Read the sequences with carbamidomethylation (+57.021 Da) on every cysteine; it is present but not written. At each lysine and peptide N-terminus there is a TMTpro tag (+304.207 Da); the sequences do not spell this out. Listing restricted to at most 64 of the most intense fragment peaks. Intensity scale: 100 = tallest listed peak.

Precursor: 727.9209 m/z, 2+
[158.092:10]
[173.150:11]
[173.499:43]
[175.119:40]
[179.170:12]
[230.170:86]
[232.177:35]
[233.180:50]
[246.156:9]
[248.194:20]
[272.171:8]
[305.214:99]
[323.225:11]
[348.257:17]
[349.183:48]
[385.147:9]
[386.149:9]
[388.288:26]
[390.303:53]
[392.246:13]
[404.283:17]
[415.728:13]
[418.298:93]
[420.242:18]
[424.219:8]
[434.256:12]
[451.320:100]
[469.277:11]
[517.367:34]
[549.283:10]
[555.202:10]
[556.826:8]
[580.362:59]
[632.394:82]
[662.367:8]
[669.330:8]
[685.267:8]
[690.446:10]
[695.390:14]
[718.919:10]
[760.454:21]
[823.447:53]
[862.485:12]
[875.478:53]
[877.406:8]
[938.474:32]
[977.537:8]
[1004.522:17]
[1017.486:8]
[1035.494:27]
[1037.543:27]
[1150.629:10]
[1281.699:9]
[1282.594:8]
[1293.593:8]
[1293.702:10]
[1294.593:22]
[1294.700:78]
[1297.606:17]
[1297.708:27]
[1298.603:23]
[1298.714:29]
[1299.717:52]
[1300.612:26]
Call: LVDQDEK (99%)
Mods: only the fixed ones
Formula: C51[13C]14H109N11[15N]4O21
Calculated monoisotopic mass: 1453.8274 Da
Bond coverage: 6 of 6
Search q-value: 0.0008
From protein: Complement factor I (Cfi, Q9WUW3)
Protein positions: 134-140
Organism: Rattus norvegicus
Observed mass: 1453.827 Da
Residues whose order the peaks leave open: none
Interpreted peaks:
[158.092:10] = unassigned
[173.150:11] = unassigned
[173.499:43] = unassigned
[175.119:40] = unassigned
[179.170:12] = unassigned
[230.170:86] = unassigned
[232.177:35] = unassigned
[233.180:50] = unassigned
[246.156:9] = unassigned
[248.194:20] = unassigned
[272.171:8] = unassigned
[305.214:99] = tag ion
[323.225:11] = unassigned
[348.257:17] = unassigned
[349.183:48] = unassigned
[385.147:9] = unassigned
[386.149:9] = unassigned
[388.288:26] = unassigned
[390.303:53] = a1
[392.246:13] = unassigned
[404.283:17] = unassigned
[415.728:13] = unassigned
[418.298:93] = b1
[420.242:18] = unassigned
[424.219:8] = unassigned
[434.256:12] = unassigned
[451.320:100] = y1
[469.277:11] = unassigned
[517.367:34] = b2
[549.283:10] = unassigned
[555.202:10] = unassigned
[556.826:8] = unassigned
[580.362:59] = y2
[632.394:82] = b3
[662.367:8] = unassigned
[669.330:8] = unassigned
[685.267:8] = unassigned
[690.446:10] = unassigned
[695.390:14] = y3
[718.919:10] = p-H2O²⁺
[760.454:21] = b4
[823.447:53] = y4
[862.485:12] = unassigned
[875.478:53] = b5
[877.406:8] = unassigned
[938.474:32] = y5
[977.537:8] = unassigned
[1004.522:17] = b6
[1017.486:8] = unassigned
[1035.494:27] = unassigned
[1037.543:27] = y6
[1150.629:10] = unassigned
[1281.699:9] = unassigned
[1282.594:8] = unassigned
[1293.593:8] = unassigned
[1293.702:10] = unassigned
[1294.593:22] = unassigned
[1294.700:78] = unassigned
[1297.606:17] = unassigned
[1297.708:27] = unassigned
[1298.603:23] = unassigned
[1298.714:29] = unassigned
[1299.717:52] = unassigned
[1300.612:26] = unassigned

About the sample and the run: Biological source: Rattus norvegicus. Conditions of this sample: material: whole brain. Proteins were cut into peptides with trypsin. Spectra from Orbitrap Fusion, fragmentation method HCD.